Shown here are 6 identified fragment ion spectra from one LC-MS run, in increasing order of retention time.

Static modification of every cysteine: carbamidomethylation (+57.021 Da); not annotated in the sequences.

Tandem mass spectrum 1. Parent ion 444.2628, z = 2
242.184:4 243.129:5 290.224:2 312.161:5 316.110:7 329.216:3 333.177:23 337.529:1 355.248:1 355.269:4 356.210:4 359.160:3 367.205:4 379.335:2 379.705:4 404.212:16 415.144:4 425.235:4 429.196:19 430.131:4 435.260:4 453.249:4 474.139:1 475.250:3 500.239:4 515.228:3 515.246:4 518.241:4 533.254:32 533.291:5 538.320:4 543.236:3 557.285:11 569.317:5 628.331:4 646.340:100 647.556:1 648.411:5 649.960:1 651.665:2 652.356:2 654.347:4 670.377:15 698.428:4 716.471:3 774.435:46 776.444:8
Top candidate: LKLEADAK (prob. 0.99)
Annotated peaks:
242.184: b2
333.177: y3
355.269: b3
404.212: y4
429.196: internal-LEAD
435.260: p-H2O(2+)
515.246: y5-H2O
533.254: y5
538.320: b5-NH3
628.331: y6-H2O
646.340: y6
670.377: b6
774.435: y7

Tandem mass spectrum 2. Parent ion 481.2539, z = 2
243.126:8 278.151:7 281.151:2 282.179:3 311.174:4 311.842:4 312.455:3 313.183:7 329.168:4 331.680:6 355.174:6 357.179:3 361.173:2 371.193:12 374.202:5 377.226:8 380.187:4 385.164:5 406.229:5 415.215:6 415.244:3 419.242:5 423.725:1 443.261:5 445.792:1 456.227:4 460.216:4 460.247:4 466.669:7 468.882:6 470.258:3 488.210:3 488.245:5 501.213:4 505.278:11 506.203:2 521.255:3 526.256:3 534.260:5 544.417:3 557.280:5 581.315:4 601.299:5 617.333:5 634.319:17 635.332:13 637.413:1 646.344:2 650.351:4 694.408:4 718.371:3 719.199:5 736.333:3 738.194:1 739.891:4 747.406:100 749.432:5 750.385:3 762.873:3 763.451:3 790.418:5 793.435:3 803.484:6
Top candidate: DVIEQVMK (prob. 0.99)
Annotated peaks:
278.151: y2
371.193: internal-IEQ
374.202: y6(2+)
377.226: y3
470.258: internal-VIEQ
488.245: y4-NH3
505.278: y4
634.319: y5
747.406: y6

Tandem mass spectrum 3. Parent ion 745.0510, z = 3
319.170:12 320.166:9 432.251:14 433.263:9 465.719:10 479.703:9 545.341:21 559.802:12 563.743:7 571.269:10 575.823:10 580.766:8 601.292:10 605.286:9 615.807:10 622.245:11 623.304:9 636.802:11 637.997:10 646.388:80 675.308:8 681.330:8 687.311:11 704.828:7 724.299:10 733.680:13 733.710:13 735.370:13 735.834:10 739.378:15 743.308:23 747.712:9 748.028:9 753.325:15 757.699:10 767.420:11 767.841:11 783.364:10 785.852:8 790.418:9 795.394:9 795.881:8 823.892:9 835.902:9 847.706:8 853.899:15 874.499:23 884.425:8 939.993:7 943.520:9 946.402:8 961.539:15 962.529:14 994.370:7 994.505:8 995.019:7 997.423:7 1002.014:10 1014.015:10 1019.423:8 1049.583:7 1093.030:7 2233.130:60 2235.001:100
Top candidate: TEQDSLKNNELSEVTIIGSR (prob. 0.90)
Annotated peaks:
319.170: y3
432.251: y4
545.341: y5
571.269: b10-H2O(2+)
636.802: b11(2+)
646.388: y6
735.834: b13-H2O(2+)
739.378: p-NH3(3+)
785.852: b14-NH3(2+)
835.902: b15-H2O(2+)
874.499: y8
943.520: y9-H2O
961.539: y9
1002.014: y18(2+)
2233.130: p

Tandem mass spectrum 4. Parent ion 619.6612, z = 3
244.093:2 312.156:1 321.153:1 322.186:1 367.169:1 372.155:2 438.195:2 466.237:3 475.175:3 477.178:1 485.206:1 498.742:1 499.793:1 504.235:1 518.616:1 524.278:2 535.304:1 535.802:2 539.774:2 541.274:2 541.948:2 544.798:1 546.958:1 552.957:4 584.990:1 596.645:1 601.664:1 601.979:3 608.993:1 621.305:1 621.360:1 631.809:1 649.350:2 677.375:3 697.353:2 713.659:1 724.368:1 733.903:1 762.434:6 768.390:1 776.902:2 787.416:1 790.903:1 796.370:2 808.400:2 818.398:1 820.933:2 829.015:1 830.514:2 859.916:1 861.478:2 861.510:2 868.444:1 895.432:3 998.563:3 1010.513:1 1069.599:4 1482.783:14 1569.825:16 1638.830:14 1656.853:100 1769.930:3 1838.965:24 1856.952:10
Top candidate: SLSSENGIAHVLNSSLTK (prob. 0.99)
Annotated peaks:
244.093: internal-EN
322.186: internal-IAH
498.742: b10(2+)
499.793: y9(2+)
504.235: b5
535.304: y5
552.957: y16(3+)
649.350: y6
677.375: y13(2+)
762.434: y7
776.902: y15-NH3(2+)
861.510: y8
998.563: y9
1069.599: y10
1482.783: y14
1569.825: y15
1638.830: y16-H2O
1656.853: y16
1769.930: y17

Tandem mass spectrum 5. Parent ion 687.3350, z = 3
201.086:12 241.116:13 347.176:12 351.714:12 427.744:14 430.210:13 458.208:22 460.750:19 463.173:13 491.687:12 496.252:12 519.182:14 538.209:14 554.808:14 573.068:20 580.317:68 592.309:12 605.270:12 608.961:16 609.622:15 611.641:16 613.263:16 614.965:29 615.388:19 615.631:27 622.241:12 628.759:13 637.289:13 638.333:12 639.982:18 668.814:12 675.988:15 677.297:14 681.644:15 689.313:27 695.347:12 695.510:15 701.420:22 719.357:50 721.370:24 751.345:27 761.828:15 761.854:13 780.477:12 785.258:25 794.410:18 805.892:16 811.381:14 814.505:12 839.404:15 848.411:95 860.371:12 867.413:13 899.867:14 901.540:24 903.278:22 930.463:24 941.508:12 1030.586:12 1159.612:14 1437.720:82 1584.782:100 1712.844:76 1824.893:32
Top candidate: EAFQFYDEESLSPLKEK (prob. 0.99)
Annotated peaks:
201.086: b2
458.208: b4-H2O
580.317: y10(2+)
605.270: b5-H2O
701.420: y6
719.357: y12(2+)
814.505: y7
848.411: y14-NH3(2+)
901.540: y8
930.463: y15(2+)
1030.586: y9
1159.612: y10
1437.720: y12
1584.782: y13
1712.844: y14

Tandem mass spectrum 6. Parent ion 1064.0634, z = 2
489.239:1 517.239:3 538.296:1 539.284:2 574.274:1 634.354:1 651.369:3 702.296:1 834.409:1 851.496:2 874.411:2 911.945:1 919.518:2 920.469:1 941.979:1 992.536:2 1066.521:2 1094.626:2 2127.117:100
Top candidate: SMANIGAFVAADKTVIDYLK (prob. 0.90)
Annotated peaks:
538.296: y4
574.274: b6
634.354: y5-NH3
651.369: y5
851.496: y7
874.411: b9-NH3
919.518: y17(2+)
1094.626: y9

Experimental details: Organism(s): Flavobacterium johnsoniae. Experimental condition: medium: CYE medium. Peptides were produced with trypsin as the protease. Tandem mass spectra were obtained on timsTOF Pro.